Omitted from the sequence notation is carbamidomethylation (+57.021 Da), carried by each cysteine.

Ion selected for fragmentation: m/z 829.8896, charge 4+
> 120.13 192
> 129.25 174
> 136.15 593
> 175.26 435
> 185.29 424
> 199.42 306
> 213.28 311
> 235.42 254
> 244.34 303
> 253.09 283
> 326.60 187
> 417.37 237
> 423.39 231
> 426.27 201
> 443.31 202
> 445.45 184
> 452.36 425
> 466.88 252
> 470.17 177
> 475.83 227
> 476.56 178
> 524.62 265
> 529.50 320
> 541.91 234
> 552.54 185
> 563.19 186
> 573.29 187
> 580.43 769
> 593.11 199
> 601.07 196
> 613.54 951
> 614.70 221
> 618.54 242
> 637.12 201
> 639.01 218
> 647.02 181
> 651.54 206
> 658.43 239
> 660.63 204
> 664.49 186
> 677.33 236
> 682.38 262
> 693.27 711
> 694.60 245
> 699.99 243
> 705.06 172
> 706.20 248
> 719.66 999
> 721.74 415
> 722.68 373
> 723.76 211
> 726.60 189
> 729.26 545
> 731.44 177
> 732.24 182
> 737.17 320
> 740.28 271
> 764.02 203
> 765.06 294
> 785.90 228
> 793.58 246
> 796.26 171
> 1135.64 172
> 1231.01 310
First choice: LRPHFLSVCDPDFSQINCSEGYIQNYR via the M+1 peak
P(correct): 0.75
Alternative assignments: LRPHFLSVCDPDFSQIN[Deamidated]CSEGYIQNYR (0.10); LRPHFLSVCDPDFSQ[Deamidated]INCSEGYIQNYR (0.05)
Protein match: Phospholipid phosphatase 3 (Plpp3, Q99JY8)
Protein positions: 155-181
Organism: Mus musculus
Observed mass: 3315.529 Da (M+1 peak)
Ion assignments, assuming the first:
| m/z | ion |
|---|---|
| 120.13 | Imm-F |
| 136.15 | Imm-Y |
| 175.26 | y1 |
| 253.09 | b4^2 or b2-17 |
| 326.60 | b5^2 |
| 426.27 | b7^2 |
| 452.36 | y3 |
| 475.83 | b8^2 |
| 580.43 | y4 |
| 601.07 | b15^3 |
| 613.54 | b10^2 |
| 651.54 | b5 |
| 693.27 | y5 |
| 719.66 | b12^2 |
| 1231.01 | b21^2 |

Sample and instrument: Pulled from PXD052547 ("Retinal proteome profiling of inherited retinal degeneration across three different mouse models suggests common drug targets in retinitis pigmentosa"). Taxonomy: Mus musculus. Sample conditions: material: retina; genotype: RhoP23H/WT heterozygous; health: retinitis pigmentosa model (autosomal dominant). Proteins were proteolysed with trypsin. Fragmentation was carried out by HCD, with Orbitrap Fusion Lumos as the instrument. Fragment m/z values are accurate only to about 0.5.